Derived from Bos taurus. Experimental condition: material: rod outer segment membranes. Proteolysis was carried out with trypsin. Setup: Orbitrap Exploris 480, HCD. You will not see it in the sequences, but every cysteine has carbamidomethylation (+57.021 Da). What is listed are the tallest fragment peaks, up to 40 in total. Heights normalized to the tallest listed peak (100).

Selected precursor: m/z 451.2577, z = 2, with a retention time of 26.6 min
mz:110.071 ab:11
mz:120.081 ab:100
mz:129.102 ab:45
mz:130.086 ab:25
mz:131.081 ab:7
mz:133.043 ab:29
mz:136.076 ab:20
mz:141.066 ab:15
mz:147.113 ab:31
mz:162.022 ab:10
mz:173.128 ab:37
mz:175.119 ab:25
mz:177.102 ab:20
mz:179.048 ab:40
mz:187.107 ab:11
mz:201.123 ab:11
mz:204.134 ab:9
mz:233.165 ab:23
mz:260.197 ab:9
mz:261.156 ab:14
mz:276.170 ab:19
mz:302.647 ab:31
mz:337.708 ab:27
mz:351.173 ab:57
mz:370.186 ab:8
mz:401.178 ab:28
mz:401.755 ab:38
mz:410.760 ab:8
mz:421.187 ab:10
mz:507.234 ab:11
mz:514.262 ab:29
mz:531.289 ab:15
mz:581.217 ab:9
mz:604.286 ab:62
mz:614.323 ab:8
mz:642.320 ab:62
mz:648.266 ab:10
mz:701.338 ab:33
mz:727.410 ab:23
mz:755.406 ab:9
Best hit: REDIQIK
ID confidence: 0.45
Other contenders: REDIQLK - 0.45
These differ only by I and L, which have the same mass.
Neutral mass: 900.501 Da
Assignments, assuming the first:
* 147.113 = y_1
* 260.197 = y_2
* 401.178 = b_3
* 514.262 = b_4
* 642.320 = b_5
* 755.406 = b_6
* 129.102 = y_1-H2O
* 130.086 = y_1-NH3
* 614.323 = a_5
* 727.410 = a_6